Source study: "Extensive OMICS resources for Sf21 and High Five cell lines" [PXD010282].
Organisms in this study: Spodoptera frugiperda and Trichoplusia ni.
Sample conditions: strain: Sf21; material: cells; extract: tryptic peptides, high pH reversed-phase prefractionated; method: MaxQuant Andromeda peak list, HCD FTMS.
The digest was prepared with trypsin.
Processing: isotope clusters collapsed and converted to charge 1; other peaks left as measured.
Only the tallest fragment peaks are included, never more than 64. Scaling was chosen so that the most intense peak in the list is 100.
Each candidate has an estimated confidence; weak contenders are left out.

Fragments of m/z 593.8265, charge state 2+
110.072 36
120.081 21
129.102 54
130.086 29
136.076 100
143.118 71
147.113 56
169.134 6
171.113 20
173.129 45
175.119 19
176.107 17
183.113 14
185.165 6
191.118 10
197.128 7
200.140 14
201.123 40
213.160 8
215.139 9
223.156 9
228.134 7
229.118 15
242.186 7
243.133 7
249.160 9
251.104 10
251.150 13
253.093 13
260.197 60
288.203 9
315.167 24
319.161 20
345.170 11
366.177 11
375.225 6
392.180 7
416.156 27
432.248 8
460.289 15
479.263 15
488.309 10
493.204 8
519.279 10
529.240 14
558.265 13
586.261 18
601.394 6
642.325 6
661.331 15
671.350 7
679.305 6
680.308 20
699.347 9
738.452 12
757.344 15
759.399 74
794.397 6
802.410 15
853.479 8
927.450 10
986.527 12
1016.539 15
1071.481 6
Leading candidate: AVYDHIIDLK - almost certain
Mods: none | Elemental formula: C55H87N13O16 | Monoisotopic mass: 1185.6394 Da | Precursor error: -0.8 ppm | Explained intensity: 51% | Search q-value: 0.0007 | Precursor neutral mass: 1185.638 Da
Assignments: H immonium at 110.07 | y1-H2O at 129.10 | y1-NH3 at 130.09 | Y immonium at 136.08 | a2 at 143.12 | y1 at 147.11 | b2 at 171.11 | y2-H2O at 242.19 | y2 at 260.20 | internal DHI at 366.18 | y3 at 375.23 | internal YDH at 416.16 | internal DHII at 479.26 | y4 at 488.31 | internal YDHI at 529.24 | a5 at 558.27 | b5 at 586.26 | y5 at 601.39 | a6 at 671.35 | b6 at 699.35 | y6 at 738.45 | y7 at 853.48 | b8 at 927.45 | y8 at 1016.54